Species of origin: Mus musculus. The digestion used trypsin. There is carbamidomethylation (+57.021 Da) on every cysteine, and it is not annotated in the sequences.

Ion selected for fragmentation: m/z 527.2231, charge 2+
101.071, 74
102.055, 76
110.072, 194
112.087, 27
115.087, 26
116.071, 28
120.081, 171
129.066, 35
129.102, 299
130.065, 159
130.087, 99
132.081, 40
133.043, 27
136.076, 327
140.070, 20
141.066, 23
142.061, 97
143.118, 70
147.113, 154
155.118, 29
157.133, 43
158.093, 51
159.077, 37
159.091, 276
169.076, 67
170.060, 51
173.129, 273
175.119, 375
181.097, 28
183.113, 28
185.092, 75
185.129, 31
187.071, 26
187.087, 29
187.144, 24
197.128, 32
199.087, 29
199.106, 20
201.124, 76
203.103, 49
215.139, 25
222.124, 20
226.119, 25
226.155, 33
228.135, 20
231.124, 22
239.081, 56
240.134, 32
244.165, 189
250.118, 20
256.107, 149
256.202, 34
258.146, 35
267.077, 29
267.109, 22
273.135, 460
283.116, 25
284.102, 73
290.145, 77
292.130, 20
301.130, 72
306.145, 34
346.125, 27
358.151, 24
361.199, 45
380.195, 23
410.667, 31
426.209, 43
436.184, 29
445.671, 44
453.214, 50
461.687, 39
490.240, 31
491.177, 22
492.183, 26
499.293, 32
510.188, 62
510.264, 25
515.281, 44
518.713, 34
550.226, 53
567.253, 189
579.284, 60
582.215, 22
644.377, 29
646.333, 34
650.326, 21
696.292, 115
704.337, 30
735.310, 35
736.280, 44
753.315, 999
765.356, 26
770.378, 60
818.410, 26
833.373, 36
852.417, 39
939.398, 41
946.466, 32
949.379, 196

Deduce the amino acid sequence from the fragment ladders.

Converting the precursor at m/z 527.2231 (2+) to neutral mass gives 1052.432 Da.

The y ladder begins at 19.018 (water plus a proton) and is read from the C-terminus:
y1 175.119: +156.101 = R
y2 290.145: +115.026 = D
y3 453.214: +163.069 = Y
y4 567.253: +114.039 = N
y5 696.292: +129.039 = E
y6 753.315: +57.023 = G
y7 939.398: +186.083 = W
From the last y ion to the intact peptide (MH+): 114.04 = N

b series, N-terminal end first, starting from the mass of a proton (1.007):
b2 301.130: +300.123 = perhaps H + Y, or N + W (order unknown)
b3 358.151: +57.021 = G

The peptide assignment is NWGENYDR, for which the calculated mass is 1052.431 Da.

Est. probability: 0.99
Fragment matches: 175.119 y1 +R, 290.145 y2 +D, 453.214 y3 +Y, 567.253 y4 +N, 696.292 y5 +E, 753.315 y6 +G, 939.398 y7 +W, 301.130 b2 +NW, 358.151 b3 +G, 158.093 y1-NH3, 436.184 y3-NH3, 550.226 y4-NH3, 735.310 y6-H2O, 461.687 y7-NH3^2, 283.116 b2-H2O, 284.102 b2-NH3, 273.135 a2, 518.713 parent-NH3^2, 159.077 int GE-CO, 187.071 int GE, 102.055 imm E, 112.087 imm R-NH3, 136.076 imm Y, 159.091 imm W